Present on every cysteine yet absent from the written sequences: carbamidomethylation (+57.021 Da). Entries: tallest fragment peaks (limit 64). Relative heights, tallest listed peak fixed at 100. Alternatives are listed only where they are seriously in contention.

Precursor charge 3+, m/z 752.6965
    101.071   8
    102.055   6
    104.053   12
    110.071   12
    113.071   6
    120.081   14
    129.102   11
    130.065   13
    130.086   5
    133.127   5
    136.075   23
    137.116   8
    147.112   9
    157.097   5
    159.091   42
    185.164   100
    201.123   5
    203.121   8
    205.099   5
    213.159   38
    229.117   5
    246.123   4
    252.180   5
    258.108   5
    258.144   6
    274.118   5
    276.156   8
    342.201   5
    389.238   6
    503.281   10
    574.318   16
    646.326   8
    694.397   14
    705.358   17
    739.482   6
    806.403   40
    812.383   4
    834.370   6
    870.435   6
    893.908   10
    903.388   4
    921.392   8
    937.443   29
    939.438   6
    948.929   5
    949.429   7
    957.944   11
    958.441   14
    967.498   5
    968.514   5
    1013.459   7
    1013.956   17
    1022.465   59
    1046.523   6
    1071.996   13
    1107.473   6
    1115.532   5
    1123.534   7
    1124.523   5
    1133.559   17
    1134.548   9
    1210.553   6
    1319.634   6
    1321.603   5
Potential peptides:
1) LVEQYREQSWMTMANLEK: 99%
PTMs: none | Theoretical neutral mass: 2255.0715 Da | Precursor mass error: -1.7 ppm | Source protein: DnaJ homolog subfamily C member 21 (DNAJC21, Q5F1R6) | Protein positions: 249-266 | Protein's organism: Homo sapiens
Assigned peaks: Q immonium = 101.071; E immonium = 102.055; M immonium = 104.053; y_1-H2O = 129.102; y_1-NH3 = 130.086; Y immonium = 136.075; y_1 = 147.112; W immonium = 159.091; a_2 = 185.164; VE-CO internal = 201.123; b_2 = 213.159; VE internal = 229.117; SW-CO internal = 246.123; EQ internal = 258.108; y_2-H2O = 258.144; SW internal = 274.118; y_2 = 276.156; b_3 = 342.201; y_3 = 389.238; y_4 = 503.281; y_5 = 574.318; y_6 = 705.358; y_7 = 806.403; y_13 2+ = 812.383; y_14 2+ = 893.908; y_8 = 937.443; y_15-H2O 2+ = 948.929; y_15-NH3 2+ = 949.429; y_15 2+ = 957.944; y_15 2+ iso1 = 958.441; y_16-H2O 2+ = 1013.459; y_16-NH3 2+ = 1013.956; y_16 2+ = 1022.465; b_8 = 1046.523; y_17 2+ = 1071.996; y_9 = 1123.534; b_9 = 1133.559; y_10 = 1210.553; b_10 = 1319.634

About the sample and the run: Sample: Homo sapiens. Conditions of this sample: extract: whole proteome; method: triplex SILAC (light/medium/heavy), basic reversed-phase fractionation, Q Exactive; silac mix: light lenalidomide 1 uM, medium lenalidomide 10 uM, heavy DMSO; fraction: 14. Proteins were proteolysed with trypsin. Note that fragmentation was by HCD.